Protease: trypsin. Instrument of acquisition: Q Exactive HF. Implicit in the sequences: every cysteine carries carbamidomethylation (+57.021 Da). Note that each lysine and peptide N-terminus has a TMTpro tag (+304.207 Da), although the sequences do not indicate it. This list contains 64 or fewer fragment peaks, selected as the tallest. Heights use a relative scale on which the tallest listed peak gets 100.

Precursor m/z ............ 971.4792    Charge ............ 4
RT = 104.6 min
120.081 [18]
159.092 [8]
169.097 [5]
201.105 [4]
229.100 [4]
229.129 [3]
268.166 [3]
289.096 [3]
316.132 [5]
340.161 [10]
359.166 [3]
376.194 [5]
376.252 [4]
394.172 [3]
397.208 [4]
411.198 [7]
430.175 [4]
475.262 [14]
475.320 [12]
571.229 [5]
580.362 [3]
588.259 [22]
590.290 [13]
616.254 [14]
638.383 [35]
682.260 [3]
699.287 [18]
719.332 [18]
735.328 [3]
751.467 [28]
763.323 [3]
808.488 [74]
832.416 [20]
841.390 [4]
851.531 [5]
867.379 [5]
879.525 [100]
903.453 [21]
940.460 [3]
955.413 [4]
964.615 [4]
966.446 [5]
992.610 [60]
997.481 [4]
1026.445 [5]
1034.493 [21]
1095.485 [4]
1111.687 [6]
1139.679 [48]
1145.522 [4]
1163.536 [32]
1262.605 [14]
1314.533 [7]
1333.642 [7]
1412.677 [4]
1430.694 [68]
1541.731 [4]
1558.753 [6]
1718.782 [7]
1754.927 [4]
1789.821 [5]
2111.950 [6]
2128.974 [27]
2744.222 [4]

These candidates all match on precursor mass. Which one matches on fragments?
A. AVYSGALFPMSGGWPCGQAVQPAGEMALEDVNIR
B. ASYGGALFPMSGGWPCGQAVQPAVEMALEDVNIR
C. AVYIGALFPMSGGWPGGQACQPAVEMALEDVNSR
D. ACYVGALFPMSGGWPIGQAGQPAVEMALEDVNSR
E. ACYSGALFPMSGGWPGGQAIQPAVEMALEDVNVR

Which one? C, AVYIGALFPMSGGWPGGQACQPAVEMALEDVNSR. Match counts for b and y ions: 3 for A, 3 for B, 25 for C, 13 for D and 4 for E.

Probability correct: 99%
Fragment matches: 376.194 y3; 475.262 y4; 590.290 y5; 719.332 y6; 832.416 y7; 903.453 y8; 1034.493 y9; 1163.536 y10; 1262.605 y11; 1333.642 y12; 1430.694 y13; 1558.753 y14; 1718.782 y15; 1789.821 y16; 2128.974 y20; 2744.222 y26; 376.252 b1; 475.320 b2; 638.383 b3; 751.467 b4; 808.488 b5; 879.525 b6; 992.610 b7; 1139.679 b8; 1754.927 b14; 359.166 y3-NH3; 229.129 y4-H2O++; 1145.522 y10-H2O; 1412.677 y13-H2O; 1541.731 y14-NH3; 2111.950 y20-NH3; 851.531 a6; 964.615 a7; 1111.687 a8; 169.097 int. PA; 201.105 int. PM-CO; 229.100 int. PM; 268.166 int. PAV; 289.096 int. CQ; 316.132 int. PMS; 340.161 int. PGGQ; 397.208 int. PAVE; 411.198 int. PGGQA; 430.175 int. PMSGG; 571.229 int. PGGQAC; 616.254 int. PMSGGW; 120.081 imm F; 159.092 imm W